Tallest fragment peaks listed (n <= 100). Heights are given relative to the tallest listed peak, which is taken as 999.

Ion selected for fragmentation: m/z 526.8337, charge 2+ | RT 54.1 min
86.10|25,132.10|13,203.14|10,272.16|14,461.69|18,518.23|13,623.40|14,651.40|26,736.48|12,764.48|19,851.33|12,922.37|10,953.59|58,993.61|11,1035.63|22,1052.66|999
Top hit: RIIRELPGV
Estimated probability: 60%
Alternative assignments: other (confidence 40%)
Measured neutral mass: 1051.653 Da
Marked peaks: immonium L/I = 86.10 | y3 = 272.16 | b5-NH3 = 651.40 | b6-NH3 = 764.48 | prec = 1052.66

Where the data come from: Species: Homo sapiens. Conditions of this sample: run type: fraction series; strain: SK-N-MC expressing HLA-A*02:01; material: cells; health: Ewing sarcoma; treatment: untreated; extract: HLA class I peptides (bb7.2 immunoprecipitation); fraction: 10. The peptides went into the measurement without being digested by a protease. The experiment used Orbitrap Fusion as its mass spectrometer.